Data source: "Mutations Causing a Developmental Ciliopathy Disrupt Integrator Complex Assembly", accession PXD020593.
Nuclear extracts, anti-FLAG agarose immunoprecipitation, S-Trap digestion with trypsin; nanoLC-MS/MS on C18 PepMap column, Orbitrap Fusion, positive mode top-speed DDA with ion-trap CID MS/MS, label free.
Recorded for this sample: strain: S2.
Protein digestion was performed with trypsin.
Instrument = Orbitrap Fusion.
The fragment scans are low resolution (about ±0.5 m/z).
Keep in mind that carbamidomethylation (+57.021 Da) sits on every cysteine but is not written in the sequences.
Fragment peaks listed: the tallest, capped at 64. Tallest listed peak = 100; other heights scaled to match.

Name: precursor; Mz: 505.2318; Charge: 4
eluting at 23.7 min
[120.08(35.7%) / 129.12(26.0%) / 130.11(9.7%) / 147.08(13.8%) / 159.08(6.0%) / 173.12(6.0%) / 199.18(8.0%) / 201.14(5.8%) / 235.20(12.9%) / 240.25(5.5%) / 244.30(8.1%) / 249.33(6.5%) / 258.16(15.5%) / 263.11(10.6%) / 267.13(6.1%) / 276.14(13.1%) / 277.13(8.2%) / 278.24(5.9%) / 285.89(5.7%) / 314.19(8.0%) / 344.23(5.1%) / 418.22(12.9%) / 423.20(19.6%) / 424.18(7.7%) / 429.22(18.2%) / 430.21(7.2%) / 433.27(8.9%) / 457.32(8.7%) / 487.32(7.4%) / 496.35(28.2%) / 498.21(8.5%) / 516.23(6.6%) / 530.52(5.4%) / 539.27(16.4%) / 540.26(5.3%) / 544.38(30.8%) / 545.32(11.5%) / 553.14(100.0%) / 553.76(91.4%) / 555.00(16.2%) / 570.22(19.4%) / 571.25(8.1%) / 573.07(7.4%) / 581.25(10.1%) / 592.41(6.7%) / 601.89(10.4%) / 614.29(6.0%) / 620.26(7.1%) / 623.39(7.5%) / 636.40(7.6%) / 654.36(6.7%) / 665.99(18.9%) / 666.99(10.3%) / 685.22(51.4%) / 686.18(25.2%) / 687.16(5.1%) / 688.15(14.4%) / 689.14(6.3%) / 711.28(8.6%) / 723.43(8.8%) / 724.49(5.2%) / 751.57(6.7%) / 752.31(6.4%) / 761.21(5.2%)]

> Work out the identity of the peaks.
F immonium = 120.08, y1-H2O = 129.12, y1 = 147.08, y2-H2O = 258.16, y2 = 276.14, b4 = 314.19, b9^2+ = 418.22, y3 = 423.20, y3 iso1 = 424.18, b5 = 429.22, b5 iso1 = 430.21, y7^2+ = 457.32, b10^2+ = 496.35, b6-H2O = 498.21, b6 = 516.23, b11-H2O^2+ = 544.38, b11^2+ = 553.14, y4 = 570.22, y4 iso1 = 571.25, y9^2+ = 592.41, b12^2+ = 601.89, y10^2+ = 665.99, y5 = 685.22, y5 iso1 = 686.18, b8 = 688.15, b8 iso1 = 689.14, y11^2+ = 723.43

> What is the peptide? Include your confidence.
KGGADSGDFRNPMDFFEK
Match confidence: 99%

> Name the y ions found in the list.
y1, y2, y3, y4, y5, y7, y9, y10 and y11.

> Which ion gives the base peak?
The identity of the m/z 553.14 peak is b11^2+: the first 11 residues (KGGADSGDFRN), charge 2+.

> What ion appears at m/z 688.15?
The ion at m/z 688.15 is b8, corresponding to the first 8 residues (KGGADSGD), charge 1+.